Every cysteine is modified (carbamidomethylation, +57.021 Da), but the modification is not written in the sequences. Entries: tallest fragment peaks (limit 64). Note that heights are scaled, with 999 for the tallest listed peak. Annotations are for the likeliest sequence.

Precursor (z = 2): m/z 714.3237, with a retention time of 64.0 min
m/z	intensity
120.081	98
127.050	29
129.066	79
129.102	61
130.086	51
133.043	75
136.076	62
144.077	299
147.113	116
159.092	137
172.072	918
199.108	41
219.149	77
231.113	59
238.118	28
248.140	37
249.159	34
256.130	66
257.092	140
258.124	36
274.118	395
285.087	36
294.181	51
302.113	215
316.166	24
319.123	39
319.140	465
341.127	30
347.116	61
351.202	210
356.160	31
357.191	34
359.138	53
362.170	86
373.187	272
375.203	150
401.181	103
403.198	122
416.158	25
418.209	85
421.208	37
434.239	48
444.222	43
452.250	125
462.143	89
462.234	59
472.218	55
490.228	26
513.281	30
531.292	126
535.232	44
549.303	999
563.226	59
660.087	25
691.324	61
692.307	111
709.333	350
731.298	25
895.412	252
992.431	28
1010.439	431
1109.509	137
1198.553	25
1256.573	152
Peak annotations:
147.113	y1
294.181	y2
351.202	y3
452.250	y4
549.303	y5
709.333	y6
895.412	y7
1010.439	y8
1109.509	y9
1256.573	y10
172.072	b1
319.140	b2
418.209	b3
129.102	y1-H2O
130.086	y1-NH3
434.239	y4-H2O
531.292	y5-H2O
691.324	y6-H2O
692.307	y6-NH3
992.431	y8-H2O
302.113	b2-NH3
401.181	b3-NH3
144.077	a1
199.108	int PT
238.118	int PTG-H2O
256.130	int PTG
319.123	int WC-CO
341.127	int CPT-H2O
347.116	int WC
359.138	int CPT
362.170	int FVD
403.198	int PTGF
416.158	int CPTG
462.143	int DWC
120.081	imm F
133.043	imm C(cam)
159.092	imm W
Ranking: {"[Carbamyl]-QFVDWCPTGFK": "99%"}
Mass error: -0.8 ppm
Share of listed intensity explained: 77%
Backbone bonds with an ion: 10 of 10
Measured neutral mass: 1426.633 Da
Residues whose order the peaks leave open: none

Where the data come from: Sample organism: Homo sapiens. Conditions of this sample: clinical group: histologically normal; time: adult; material: monocytes; extract: basic reversed-phase peptide fractionation; method: basic reversed-phase fractionation, LTQ Orbitrap Elite; fraction: 24. Fragment ions were generated by HCD.